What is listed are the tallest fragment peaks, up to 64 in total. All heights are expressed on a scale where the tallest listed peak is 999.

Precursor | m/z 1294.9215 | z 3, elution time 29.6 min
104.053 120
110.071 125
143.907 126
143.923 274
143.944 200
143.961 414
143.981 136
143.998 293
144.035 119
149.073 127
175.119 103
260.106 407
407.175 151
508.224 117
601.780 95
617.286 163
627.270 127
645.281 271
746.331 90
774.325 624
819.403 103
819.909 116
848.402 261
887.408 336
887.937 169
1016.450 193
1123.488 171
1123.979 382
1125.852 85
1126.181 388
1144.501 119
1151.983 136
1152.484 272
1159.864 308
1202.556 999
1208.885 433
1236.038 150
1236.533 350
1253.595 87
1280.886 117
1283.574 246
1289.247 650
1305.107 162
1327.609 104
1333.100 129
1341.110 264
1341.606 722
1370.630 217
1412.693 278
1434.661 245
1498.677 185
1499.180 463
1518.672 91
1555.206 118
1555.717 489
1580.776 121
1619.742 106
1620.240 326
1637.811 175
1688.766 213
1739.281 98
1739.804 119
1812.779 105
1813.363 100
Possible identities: unknown

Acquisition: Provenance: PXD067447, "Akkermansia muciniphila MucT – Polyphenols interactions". Species sampled: Akkermansia muciniphila ATCC BAA-835. Experimental condition: strain: MucT (ATCC BAA-835); material: cells; medium: basal medium; treatment: vehicle control; time: 12 h. Proteolytic enzyme: trypsin. Fragmentation by HCD; spectra measured on Orbitrap Exploris 480.